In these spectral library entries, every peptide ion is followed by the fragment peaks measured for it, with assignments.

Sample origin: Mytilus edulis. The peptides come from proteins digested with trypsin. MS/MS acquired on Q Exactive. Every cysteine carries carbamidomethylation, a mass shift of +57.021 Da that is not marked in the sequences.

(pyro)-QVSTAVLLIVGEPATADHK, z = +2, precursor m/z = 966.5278
136.075|53.0%;141.102|11.1%;159.091|9.4%;169.098|10.8%;171.111|11.3%;175.118|20.2%;
201.123|9.3%;215.138|11.0%;227.175|9.4%;228.133|12.4%;252.134|13.0%;257.121|9.3%;
270.146|9.7% [a3+];284.123|40.6% [int(GEP)];284.170|17.8% [y2+];343.074|10.7%;363.166|13.8%;365.470|9.8%;
381.175|44.1% [b4-H2O+];397.781|10.9%;399.148|70.7%;399.193|11.3% [b4+];400.157|11.8%;436.745|13.8%;
452.209|64.6% [b5-H2O+];453.220|10.9%;470.225|89.8% [b5+];569.290|100.0% [b6+];620.044|12.5%;673.387|10.4% [y13-H2O++];
673.917|9.5%;682.370|59.0% [b7+];721.360|15.3% [y7-H2O+];728.310|43.7%;739.376|64.3% [y7+];740.367|11.1%;
744.416|15.9%;747.431|32.7%;801.450|16.2%;850.943|34.0%;851.449|56.7%;862.455|43.3%;
872.487|66.5%;925.433|68.1% [y9+];934.994|37.9%;935.495|48.7%;976.534|14.5%;985.561|59.6%;
1009.463|17.1%;1024.510|65.8% [y10+];1112.598|20.6%;1137.596|42.7% [y11+];1148.623|21.5%;1183.624|34.1%;
1221.644|13.0%;1233.615|16.1%;1242.618|16.8%;1248.695|34.7%;1250.671|46.5% [y12+];1363.740|18.6% [y13+];
1650.752|13.1%;1700.876|18.9%;1701.874|42.3%;1869.967|18.3%
Posterior probability: 99%

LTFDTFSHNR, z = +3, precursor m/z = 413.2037
86.097|95.4% [imm(L/I)];101.071|7.0%;103.054|2.9%;110.071|10.2% [imm(H)];112.087|3.1% [imm(R-NH3)];120.081|100.0% [imm(F)];
125.107|7.7%;142.122|27.9%;143.117|7.2%;144.065|3.3%;152.107|14.7%;158.095|4.1%;
169.133|4.8%;175.118|16.3% [y1+];176.106|4.8%;177.101|4.8%;186.091|2.9%;187.144|26.7% [a2+];
189.087|4.7%;191.117|2.7%;197.127|2.5% [b2-H2O+];203.117|5.3%;213.613|3.0% [y3++];215.138|9.4% [b2+];
217.079|6.2%;217.098|8.1% [int(FS-H2O)];221.128|72.0% [int(TF-CO)];225.098|6.9% [int(SH)];231.112|9.6% [int(TF-H2O)];235.107|15.0% [int(FS)];
249.123|10.6% [int(TF)];252.109|3.4% [int(HN)];257.129|5.1% [y4++];263.102|17.2% [int(FD)];272.134|5.4% [y2-NH3+];289.161|14.2% [y2+];
318.143|3.8%;330.664|6.7% [y5++];346.138|8.4% [int(TFD-H2O)];364.148|10.7% [int(TFD)];372.182|6.4% [y6-H2O++];381.187|10.3% [y6++];
404.753|2.5%;409.193|5.3% [y3-NH3+];426.220|22.2% [y3+];429.696|5.5% [y7-H2O++];438.701|9.0% [y7++];495.245|3.9% [y4-H2O+];
496.225|6.0% [y4-NH3+];502.331|2.9%;512.235|5.5% [y8++];513.251|57.2% [y4+];614.306|3.2%;643.302|4.0%;
656.405|7.6%;660.319|39.8% [y5+];717.328|2.5%;743.351|2.7% [y6-H2O+];744.344|4.6% [y6-NH3+];761.367|37.6% [y6+];
858.384|8.0% [y7-H2O+];859.375|8.6%;860.365|3.1%;876.394|48.9% [y7+]
Posterior probability: 99%

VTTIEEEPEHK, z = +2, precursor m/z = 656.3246
93.022|4.0%;101.071|5.7%;110.071|45.1% [imm(H)];128.106|26.1%;129.102|36.1% [y1-H2O+];130.086|6.6% [y1-NH3+];
143.117|5.4%;147.112|29.1% [y1+];156.076|5.7%;157.462|4.0%;169.133|9.2%;173.128|58.8% [a2+];
175.118|14.0%;183.112|33.7% [b2-H2O+];185.092|15.7% [int(TT-H2O)];187.144|60.4% [int(TI-CO)];188.343|4.6%;197.127|4.4% [int(TI-H2O)];
201.123|38.4% [b2+];203.102|6.4% [int(TT)];215.139|22.0% [int(TI)];227.102|5.8% [int(EP)];240.133|4.5%;243.134|7.2% [int(IE)];
258.146|4.5%;259.091|7.3% [int(EE)];266.151|22.4%;267.110|5.6% [int(EH)];284.164|60.1%;298.106|4.1%;
298.176|8.0%;319.068|4.3%;326.170|5.0%;364.161|15.8% [int(PEH)];370.124|5.1%;382.173|8.8%;
395.199|5.5% [y3-H2O+];456.316|20.4%;492.254|5.6% [y4-H2O+];510.267|82.1% [y4+];547.260|5.8% [y9-H2O++];548.461|4.4%;
621.296|19.3% [y5-H2O+];635.312|4.9%;639.308|19.2% [y5+];732.298|4.5%;739.388|5.9%;750.337|16.4% [y6-H2O+];
751.303|4.2%;768.345|37.9% [y6+];782.343|5.2%;789.382|6.2%;861.372|8.3%;879.382|27.4% [y7-H2O+];
890.404|4.8%;897.392|100.0% [y7+];1010.480|40.7% [y8+];1011.468|19.3%;1048.489|14.2%;1093.493|6.2%;
1111.524|37.7% [y9+];1112.512|29.0%;1212.574|8.7% [y10+];1301.598|5.7%
Posterior probability: 99%

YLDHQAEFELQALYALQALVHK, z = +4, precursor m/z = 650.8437
185.128|22.9% [int(AL)];200.102|11.2% [int(QA)];215.139|11.5% [int(EL-CO)];225.122|8.9% [int(EL-H2O)];242.149|33.6% [int(LQ)];243.132|11.5% [int(EL)];
249.158|42.4% [a2+];253.092|23.4% [int(DH)];263.139|13.0%;265.118|12.3%;266.160|28.8% [y2-H2O+];277.117|27.8% [int(EF)];
277.151|14.8% [b2+];284.171|69.5% [y2+];313.186|68.3% [int(LQA)];348.190|24.7% [int(ALY)];381.151|10.7% [int(DHQ)];383.240|28.6% [y3+];
389.211|11.0%;442.223|9.5%;459.223|9.9%;463.761|29.5%;477.237|10.1%;489.278|9.4%;
496.323|11.4% [y4+];497.312|11.9%;521.799|10.4% [y9++];529.241|24.6% [b4+];530.260|24.7%;546.263|10.2%;
567.256|9.0% [b9++];567.359|58.7% [y5+];657.296|38.0% [b5+];669.383|24.5% [y12-NH3++];678.390|32.9% [y6-NH3+];694.319|10.1%;
695.420|38.5% [y6+];728.329|38.5% [b6+];773.914|10.0%;808.501|63.6% [y7+];829.469|19.0%;831.464|35.4%;
839.440|20.9%;857.376|100.0% [b7+];879.540|68.6% [y8+];893.377|8.8%;913.432|19.3%;926.523|12.1%;
927.519|21.0%;928.517|23.1%;944.544|11.1%;948.506|9.7%;970.437|11.2%;980.493|10.1%;
998.519|9.1%;1004.439|46.6% [b8+];1005.461|28.4%;1015.585|37.5%;1042.604|92.3% [y9+];1133.493|67.9% [b9+];
1155.681|32.3% [y10+];1226.717|21.7% [y11+];1246.569|12.1% [b10+];1247.594|8.9%
Posterior probability: 99%

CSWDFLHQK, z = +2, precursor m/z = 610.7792
86.097|100.0% [imm(L/I)];101.071|10.4% [imm(Q)];102.055|9.3%;110.071|38.2% [imm(H)];113.071|7.4%;120.081|34.1% [imm(F)];
129.066|6.7%;129.102|36.1% [y1-H2O+];130.065|9.3%;130.086|16.5% [y1-NH3+];133.043|29.5% [a1+];136.076|44.0%;
141.066|8.4%;143.118|7.2%;145.097|6.9%;147.112|24.1% [y1+];157.061|14.6%;159.091|30.9% [imm(W)];
171.112|6.7%;173.092|16.2%;175.053|8.0%;175.118|10.1%;197.129|6.1%;199.107|6.5%;
199.180|25.3%;201.122|6.3%;204.080|30.2%;215.139|12.6%;220.075|28.1% [a2+];223.107|34.5%;
227.175|6.6%;232.075|27.3%;239.095|20.1%;248.069|17.5% [b2+];251.102|17.2%;257.160|8.7% [y2-H2O+];
258.144|17.8% [y2-NH3+];266.124|12.8%;275.170|12.6% [y2+];285.009|12.5%;287.149|9.2%;299.062|13.8%;
331.144|21.5%;332.194|7.3%;355.069|43.5%;412.230|22.9% [y3+];418.994|6.3%;525.316|7.5% [y4+];
576.313|34.2%;592.270|6.0%;672.386|14.1% [y5+];675.378|7.6%;755.336|9.0%;787.409|21.5% [y6+];
790.409|9.2%;856.385|7.7%;889.473|9.4%;917.518|12.9%;949.504|10.6%;973.495|14.6% [y7+];
974.484|7.0%;988.537|6.3%;994.482|10.5%;1060.511|6.5% [y8+]
Posterior probability: 99%

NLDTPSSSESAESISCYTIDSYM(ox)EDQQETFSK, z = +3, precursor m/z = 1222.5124
254.113|11.2%;265.117|9.8% [int(YT)];343.159|22.9% [b3+];348.119|10.5%;381.213|51.4% [y3+];407.137|26.2%;
411.131|14.3% [int(SCY)];444.210|57.6% [b4+];482.257|79.8% [y4+];488.198|25.6% [int(PSSSE)];494.169|34.9%;611.303|54.7% [y5+];
722.338|11.1% [y6-NH3+];739.359|32.8% [y6+];775.306|50.6%;844.332|14.2%;850.388|28.9% [y7-NH3+];862.334|13.9%;
867.421|47.1% [y7+];931.385|12.7% [b9+];957.419|11.3%;958.403|14.0%;963.376|11.4%;965.420|10.2% [y8-NH3+];
982.440|52.0% [y8+];1054.417|12.2%;1062.439|11.5%;1072.437|9.8% [b11-NH3+];1089.473|10.1% [b11+];1094.466|12.7% [y9-NH3+];
1111.481|62.1% [y9+];1112.484|63.6% [y9+ isotope];1194.520|33.5% [y10-CH4SO+];1218.504|23.7% [b12+];1258.516|41.3% [y10+];1259.527|43.5% [y10+ isotope];
1287.526|36.4% [b13-H2O+];1288.554|25.3%;1357.584|12.8% [y11-CH4SO+];1358.588|30.2%;1401.594|27.1% [b14-NH3+];1418.619|10.3% [b14+];
1421.580|26.7% [y11+];1444.616|44.0% [y12-CH4SO+];1488.641|12.4% [b15-NH3+];1508.619|44.7% [y12+];1509.618|56.5% [y12+ isotope];1559.616|52.1%;
1560.647|54.9%;1606.615|14.4% [y13-NH3+];1623.647|77.2% [y13+];1624.641|100.0% [y13+ isotope];1626.611|10.3%;1672.707|12.9%;
1736.707|30.8% [y14+];1737.734|12.0%;1773.764|9.6% [y15-CH4SO+];1774.778|22.3%;1837.769|28.9% [y15+];1838.808|13.0%;
1839.765|12.4%;2249.905|11.5%;3235.077|10.0%;3375.699|10.8%
Posterior probability: 99%